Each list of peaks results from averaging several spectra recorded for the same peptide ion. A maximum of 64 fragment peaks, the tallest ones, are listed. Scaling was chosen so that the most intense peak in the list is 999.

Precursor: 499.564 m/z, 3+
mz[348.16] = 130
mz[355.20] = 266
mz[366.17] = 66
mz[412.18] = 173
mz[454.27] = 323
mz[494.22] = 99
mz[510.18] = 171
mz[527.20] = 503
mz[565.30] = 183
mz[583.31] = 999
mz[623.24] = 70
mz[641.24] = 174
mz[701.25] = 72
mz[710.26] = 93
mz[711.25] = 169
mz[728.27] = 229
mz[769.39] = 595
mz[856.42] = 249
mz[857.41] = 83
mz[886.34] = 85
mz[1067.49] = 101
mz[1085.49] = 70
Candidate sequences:
1) PADQDNSWEVHAK (almost certain, 99%)
Formula: C64H93N19O23 | Theoretical neutral mass: 1495.6692 Da | Bond coverage: 7 of 12 | Residues whose order the peaks leave open: P1-Q4, H11-K13
Annotation:
583.31: y5
769.39: y6
527.20: b5
454.27: y4
355.20: y3
856.42: y7
728.27: b7
565.30: y5-H2O
641.24: b6
412.18: b4
510.18: b5-NH3
711.25: b7-NH3
348.16: EVH-H2O internal
1067.49: y9-H2O
710.26: b7-H2O
857.41: y7 M+1
623.24: b6-H2O
1085.49: y9
366.17: EVH internal

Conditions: Origin (species): Zea mays. Ions fragmented via CID.